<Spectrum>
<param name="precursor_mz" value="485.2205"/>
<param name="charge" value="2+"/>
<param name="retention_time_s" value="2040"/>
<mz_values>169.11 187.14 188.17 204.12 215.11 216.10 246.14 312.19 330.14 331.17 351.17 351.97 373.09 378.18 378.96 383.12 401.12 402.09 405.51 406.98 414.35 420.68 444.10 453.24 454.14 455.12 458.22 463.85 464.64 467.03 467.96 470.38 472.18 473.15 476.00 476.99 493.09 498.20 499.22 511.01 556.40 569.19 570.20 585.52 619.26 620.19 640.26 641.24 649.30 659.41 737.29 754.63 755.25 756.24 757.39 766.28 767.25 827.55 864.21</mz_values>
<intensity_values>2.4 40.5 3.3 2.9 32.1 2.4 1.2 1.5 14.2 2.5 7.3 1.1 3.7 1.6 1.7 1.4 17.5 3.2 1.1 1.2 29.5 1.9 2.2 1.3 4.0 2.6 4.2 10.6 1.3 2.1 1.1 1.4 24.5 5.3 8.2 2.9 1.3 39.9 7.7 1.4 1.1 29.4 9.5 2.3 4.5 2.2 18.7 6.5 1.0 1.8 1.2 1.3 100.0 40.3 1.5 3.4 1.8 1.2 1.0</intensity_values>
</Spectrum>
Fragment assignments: y2+ (204.12), y3+ (351.17), y4+ (498.20), y5+ (569.19), y6+ (640.26), y7+ (755.25), b2+ (215.11), b3+ (330.14), b4+ (401.12), b5+ (472.18), b6+ (619.26), b7+ (766.28), b5-H2O+ (454.14), a2+ (187.14), a4+ (373.09), a5+ (444.10), parent-H2O++ (476.00), y3+ iso1 (351.97), b4+ iso1 (402.09), b5+ iso1 (473.15), y4+ iso1 (499.22), y5+ iso1 (570.20), b6+ iso1 (620.19), y6+ iso1 (641.24), y7+ iso1 (756.24), b7+ iso1 (767.25)
Putative peptide: DVDAAFM(+15.99)GK, probability 0.99
Modified residues: oxidation on M7; Elemental formula: C41H64N10O15S; Mass error: -0.9 ppm; Bonds covered: 6 of 8; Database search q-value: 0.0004; Source protein: Keratin, type II cytoskeletal 1b (Krt77, Q6IFZ6); Location: 277-285; Species: Mus musculus; Neutral mass: 968.426 Da; Order not fixed by the main ion series: D1-V2, G8-K9

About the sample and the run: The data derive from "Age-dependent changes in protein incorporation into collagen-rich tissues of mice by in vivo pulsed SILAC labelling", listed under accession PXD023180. Organism of origin: Mus musculus. Sample conditions: treatment: pulsed SILAC heavy lysine diet. Proteins were cut into peptides with trypsin. The technique used to fragment the peptides was CID. The fragment scans are low resolution (about ±0.5 m/z).